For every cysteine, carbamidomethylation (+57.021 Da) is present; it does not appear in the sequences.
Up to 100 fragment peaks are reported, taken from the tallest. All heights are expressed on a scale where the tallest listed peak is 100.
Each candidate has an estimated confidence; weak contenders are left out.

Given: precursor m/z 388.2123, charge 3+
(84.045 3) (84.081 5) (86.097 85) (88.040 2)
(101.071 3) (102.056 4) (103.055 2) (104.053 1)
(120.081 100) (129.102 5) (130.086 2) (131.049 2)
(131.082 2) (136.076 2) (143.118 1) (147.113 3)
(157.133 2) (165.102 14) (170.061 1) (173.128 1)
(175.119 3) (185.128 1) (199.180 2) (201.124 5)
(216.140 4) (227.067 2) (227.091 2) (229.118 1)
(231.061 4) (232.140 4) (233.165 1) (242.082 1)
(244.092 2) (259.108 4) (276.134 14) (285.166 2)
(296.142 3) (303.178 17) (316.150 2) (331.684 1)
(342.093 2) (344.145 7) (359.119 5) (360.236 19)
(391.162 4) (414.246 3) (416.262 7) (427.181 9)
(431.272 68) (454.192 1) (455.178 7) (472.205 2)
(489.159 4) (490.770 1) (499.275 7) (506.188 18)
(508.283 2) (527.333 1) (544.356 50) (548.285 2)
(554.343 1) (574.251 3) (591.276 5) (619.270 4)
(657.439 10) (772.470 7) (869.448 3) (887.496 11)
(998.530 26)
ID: FQDDILAGRK 99%
Elemental formula: C51H83N15O16 | Calculated monoisotopic mass: 1161.6142 Da | Bonds covered: 8 of 9 | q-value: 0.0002 | Order taken from the database: G8-R9
Fragment matches: 147.113 is y1 | 360.236 is y3 | 431.272 is y4 | 216.140 is y4^2+ | 544.356 is y5 | 657.439 is y6 | 772.470 is y7 | 887.496 is y8 | 508.283 is y9^2+ | 276.134 is b2 | 391.162 is b3 | 506.188 is b4 | 619.270 is b5 | 129.102 is y1-18 | 130.086 is y1-17 | 414.246 is y4-17 | 527.333 is y5-17 | 998.530 is y9-17 | 499.275 is y9-18^2+ | 259.108 is b2-17 | 489.159 is b4-17 | 591.276 is a5 | 157.133 is internal LA-28 | 185.128 is internal LA | 201.124 is internal DI-28 | 229.118 is internal DI | 231.061 is internal DD | 244.092 is internal QD | 285.166 is internal AGR | 344.145 is internal DDI | 359.119 is internal QDD | 472.205 is internal QDDI | 84.045 is Q-17 immonium | 84.081 is K-17 immonium | 86.097 is L/I immonium | 88.040 is D immonium | 101.071 is Q immonium | 120.081 is F immonium

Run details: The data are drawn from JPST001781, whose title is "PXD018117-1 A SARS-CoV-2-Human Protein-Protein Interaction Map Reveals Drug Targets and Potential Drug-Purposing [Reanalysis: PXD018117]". The peptides come from proteins digested with trypsin. Spectra from Q Exactive Plus.